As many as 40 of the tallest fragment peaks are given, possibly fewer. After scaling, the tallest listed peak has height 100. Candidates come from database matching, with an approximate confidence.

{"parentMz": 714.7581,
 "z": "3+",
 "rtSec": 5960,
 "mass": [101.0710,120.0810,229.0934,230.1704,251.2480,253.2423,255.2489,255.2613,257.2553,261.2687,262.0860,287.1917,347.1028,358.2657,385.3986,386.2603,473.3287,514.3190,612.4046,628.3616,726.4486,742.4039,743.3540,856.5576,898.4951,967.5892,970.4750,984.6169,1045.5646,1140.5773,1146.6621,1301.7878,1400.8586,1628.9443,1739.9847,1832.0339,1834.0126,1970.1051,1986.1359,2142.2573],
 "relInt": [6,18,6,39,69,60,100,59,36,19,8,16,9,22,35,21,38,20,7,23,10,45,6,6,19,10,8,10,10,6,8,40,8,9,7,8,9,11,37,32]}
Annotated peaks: 473.3287 -> y2 +PK(tmt), 856.5576 -> y5 +LNR, 984.6169 -> y6 +Q, 1301.7878 -> y9 +GFI, 1400.8586 -> y10 +V, 1628.9443 -> y12 +NN, 287.1917 -> b1 +(tmt)-G, 386.2603 -> b2 +V, 514.3190 -> b3 +Q, 628.3616 -> b4 +N, 742.4039 -> b5 +N, 898.4951 -> b7 +VG, 1045.5646 -> b8 +F, 612.4046 -> y3-NH3, 726.4486 -> y4-NH3, 967.5892 -> y6-NH3, 1739.9847 -> y13-NH3, 358.2657 -> a2, 2142.2573 -> precursor, 101.0710 -> imm Q, 120.0810 -> imm F, 230.1704 -> tag ion
Possible sequences:
- (tmt)-GVQNNVGFIQLNRPK(tmt) (99%)
Calculated mass: 2141.2475 Da
Mass error: +2.3 ppm
Backbone bonds with an ion: 11 of 14
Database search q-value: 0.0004
Protein match: Enoyl-CoA hydratase, mitochondrial (A0A3Q2FGB0)
Neutral mass: 2141.252 Da
Order not shown by the fragments: L11-R13, P14-K15

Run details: The sample under study is from Cyprinodon variegatus. Recorded for this sample: run type: fraction series; material: liver; sex: male; TMT mix: 5 ethinyl estradiol 100 ng/L pools and 5 solvent control (DMSO) pools; time: 7 days exposure. Enzyme used for proteolysis: trypsin. The spectra were recorded on LTQ Orbitrap Elite.